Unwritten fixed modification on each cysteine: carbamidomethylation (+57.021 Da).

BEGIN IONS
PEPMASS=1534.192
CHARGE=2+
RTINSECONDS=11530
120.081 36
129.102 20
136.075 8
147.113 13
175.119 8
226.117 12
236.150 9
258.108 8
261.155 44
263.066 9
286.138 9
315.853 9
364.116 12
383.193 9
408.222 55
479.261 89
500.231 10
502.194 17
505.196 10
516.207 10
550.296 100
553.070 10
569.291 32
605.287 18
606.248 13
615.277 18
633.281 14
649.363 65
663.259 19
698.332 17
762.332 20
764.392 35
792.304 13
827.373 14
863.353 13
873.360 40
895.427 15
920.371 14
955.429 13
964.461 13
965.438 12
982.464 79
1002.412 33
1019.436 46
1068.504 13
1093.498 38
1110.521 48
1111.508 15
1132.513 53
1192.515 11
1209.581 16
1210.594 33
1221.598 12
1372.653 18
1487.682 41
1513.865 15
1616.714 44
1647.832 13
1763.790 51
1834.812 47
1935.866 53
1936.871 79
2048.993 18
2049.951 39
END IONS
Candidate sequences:
1) VGTDM[+15.9949]LEEQITAFEDYVQSMDVAAFNK, probability 99%
Modifications: oxidation on M5 | Formula: C133H203N31O48S2 | Calculated monoisotopic mass: 3066.3838 Da | Share of listed intensity explained: 81% | Bond coverage: 20 of 26 | Taxon: Homo sapiens
Peak labels: 147.113 y(1); 261.155 y(2); 408.222 y(3); 479.261 y(4); 550.296 y(5); 649.363 y(6); 764.392 y(7); 895.427 y(8); 982.464 y(9); 1110.521 y(10); 1209.581 y(11); 1372.653 y(12); 1487.682 y(13); 1616.714 y(14); 1763.790 y(15); 1834.812 y(16); 1935.866 y(17); 633.281 b(6); 762.332 b(7); 1019.436 b(9); 1132.513 b(10); 964.461 y(9)-H2O; 965.438 y(9)-NH3; 1093.498 y(10)-NH3; 502.194 b(5)-H2O; 569.291 b(6)-CH4SO; 615.277 b(6)-H2O; 698.332 b(7)-CH4SO; 827.373 b(8)-CH4SO; 873.360 b(8)-H2O; 955.429 b(9)-CH4SO; 1002.412 b(9)-NH3; 129.102 a(2); 258.108 internal-EQ; 263.066 internal-DM[+15.9949]; 286.138 internal-DVA; 364.116 internal-TDM[+15.9949]; 500.231 internal-LEEQ; 505.196 internal-DM[+15.9949]LE; 120.081 Imm-F; 136.075 Imm-Y; 1936.871 y(17) 13C

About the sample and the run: Sample organism: Homo sapiens. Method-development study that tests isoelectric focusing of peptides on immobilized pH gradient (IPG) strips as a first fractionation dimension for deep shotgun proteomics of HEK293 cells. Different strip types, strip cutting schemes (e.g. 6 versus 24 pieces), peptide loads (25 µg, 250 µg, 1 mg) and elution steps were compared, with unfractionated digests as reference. The digest was prepared with trypsin. Fragmentation by HCD.